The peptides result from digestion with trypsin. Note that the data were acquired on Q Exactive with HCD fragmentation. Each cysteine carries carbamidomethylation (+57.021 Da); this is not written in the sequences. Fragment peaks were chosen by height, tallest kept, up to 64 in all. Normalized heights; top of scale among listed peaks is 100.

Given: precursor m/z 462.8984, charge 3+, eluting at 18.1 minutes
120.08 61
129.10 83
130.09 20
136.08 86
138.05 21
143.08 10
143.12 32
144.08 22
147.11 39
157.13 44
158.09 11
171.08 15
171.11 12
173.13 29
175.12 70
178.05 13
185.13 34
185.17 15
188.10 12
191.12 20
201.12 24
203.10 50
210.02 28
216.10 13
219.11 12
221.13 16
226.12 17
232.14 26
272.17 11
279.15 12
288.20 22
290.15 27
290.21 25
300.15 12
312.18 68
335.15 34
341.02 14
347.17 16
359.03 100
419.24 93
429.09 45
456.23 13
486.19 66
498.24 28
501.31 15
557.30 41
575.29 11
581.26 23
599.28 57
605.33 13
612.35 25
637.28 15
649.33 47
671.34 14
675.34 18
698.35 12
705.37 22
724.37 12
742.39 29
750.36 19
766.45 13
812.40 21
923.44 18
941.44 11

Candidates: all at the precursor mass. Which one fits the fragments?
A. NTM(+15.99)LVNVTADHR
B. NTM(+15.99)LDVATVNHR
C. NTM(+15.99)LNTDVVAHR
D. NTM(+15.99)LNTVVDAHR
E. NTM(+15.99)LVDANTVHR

Best fit: A
Matched ions (b and y): 9 for A, 3 for B, 3 for C, 4 for D and 5 for E.

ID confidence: confident, 99%
Explained peaks:
y1-NH3	158.09
y1	175.12
a2	188.10
b2	216.10
y5++	300.15
y2	312.18
y4	498.24
b5	575.29
y5	599.28
y6	698.35
y7	812.40